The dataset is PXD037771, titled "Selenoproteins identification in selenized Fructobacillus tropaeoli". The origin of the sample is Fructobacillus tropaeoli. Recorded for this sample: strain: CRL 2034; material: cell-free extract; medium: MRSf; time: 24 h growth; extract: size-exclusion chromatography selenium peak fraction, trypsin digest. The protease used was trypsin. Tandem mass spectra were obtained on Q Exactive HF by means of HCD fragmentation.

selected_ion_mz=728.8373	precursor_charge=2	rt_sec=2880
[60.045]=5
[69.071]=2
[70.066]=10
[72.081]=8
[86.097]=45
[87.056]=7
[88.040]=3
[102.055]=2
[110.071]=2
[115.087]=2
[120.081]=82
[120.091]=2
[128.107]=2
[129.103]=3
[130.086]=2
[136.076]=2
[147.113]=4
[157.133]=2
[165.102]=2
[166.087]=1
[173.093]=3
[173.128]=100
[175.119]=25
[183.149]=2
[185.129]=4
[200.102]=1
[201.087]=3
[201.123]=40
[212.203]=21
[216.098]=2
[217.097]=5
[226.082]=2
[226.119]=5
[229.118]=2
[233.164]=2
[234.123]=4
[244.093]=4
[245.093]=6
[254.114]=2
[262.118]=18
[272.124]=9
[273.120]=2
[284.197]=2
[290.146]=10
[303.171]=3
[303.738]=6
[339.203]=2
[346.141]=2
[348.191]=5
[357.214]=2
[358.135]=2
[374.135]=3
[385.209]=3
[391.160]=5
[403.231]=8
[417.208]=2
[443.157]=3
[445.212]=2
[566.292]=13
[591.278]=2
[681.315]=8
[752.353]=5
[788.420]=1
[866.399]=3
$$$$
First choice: SIFNENADYIDR - 99%
PTMs: none
Calculated mass: 1455.6630 Da
Precursor mass error: -2.0 ppm
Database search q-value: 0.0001
Source protein: Valine--tRNA ligase (valS, A0A3F3GZL7)
Taxon: Fructobacillus tropaeoli
Measured neutral mass: 1455.660 Da
Order not shown by the fragments: S1-I2, N4-E5
Ions assigned: a1 60.05; imm. L/I 86.10; imm. N 87.06; imm. D 88.04; imm. E 102.06; imm. F 120.08; imm. Y 136.08; a2 173.13; y1 175.12; b2 201.12; internal-NE-CO 216.10; internal-NE-H2O 226.08; internal-ID 229.12; internal-FN-CO 234.12; internal-NE 244.09; internal-FN 262.12; y2-NH3 273.12; y2 290.15; b3 348.19; internal-NEN 358.14; internal-FNE 391.16; y3 403.23; b4-NH3 445.21; y4 566.29; b5 591.28; y5 681.32; y6 752.35; y7 866.40